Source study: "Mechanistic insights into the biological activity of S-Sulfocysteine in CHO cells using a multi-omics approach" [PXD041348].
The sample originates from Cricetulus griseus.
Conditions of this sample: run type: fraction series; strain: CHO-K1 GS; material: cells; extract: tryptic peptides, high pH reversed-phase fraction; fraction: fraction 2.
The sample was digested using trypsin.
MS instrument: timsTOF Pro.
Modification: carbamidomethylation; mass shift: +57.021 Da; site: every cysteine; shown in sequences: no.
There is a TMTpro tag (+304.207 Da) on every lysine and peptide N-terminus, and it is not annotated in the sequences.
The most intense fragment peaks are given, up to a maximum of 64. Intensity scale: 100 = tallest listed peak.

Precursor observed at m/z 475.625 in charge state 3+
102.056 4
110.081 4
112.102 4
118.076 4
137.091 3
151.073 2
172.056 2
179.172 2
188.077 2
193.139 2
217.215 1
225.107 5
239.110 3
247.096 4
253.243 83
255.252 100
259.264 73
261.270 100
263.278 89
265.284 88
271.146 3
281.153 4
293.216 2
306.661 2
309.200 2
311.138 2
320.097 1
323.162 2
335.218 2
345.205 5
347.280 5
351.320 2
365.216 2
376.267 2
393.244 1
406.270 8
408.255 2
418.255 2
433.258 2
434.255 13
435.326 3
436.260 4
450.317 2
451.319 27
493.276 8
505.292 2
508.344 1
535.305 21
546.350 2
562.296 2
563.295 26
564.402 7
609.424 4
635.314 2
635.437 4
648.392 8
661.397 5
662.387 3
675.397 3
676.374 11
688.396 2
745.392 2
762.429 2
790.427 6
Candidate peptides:
* EELNALK | 99%
Monoisotopic mass: 1423.8532 Da | Share of listed intensity explained: 16% | Bonds covered: 6 of 6 | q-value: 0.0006
Marked peaks:
  102.056 E immonium
  434.255 b1
  451.319 y1
  535.305 a2
  563.295 b2
  564.402 y2
  635.437 y3
  648.392 a3
  676.374 b3
  762.429 a4
  790.427 b4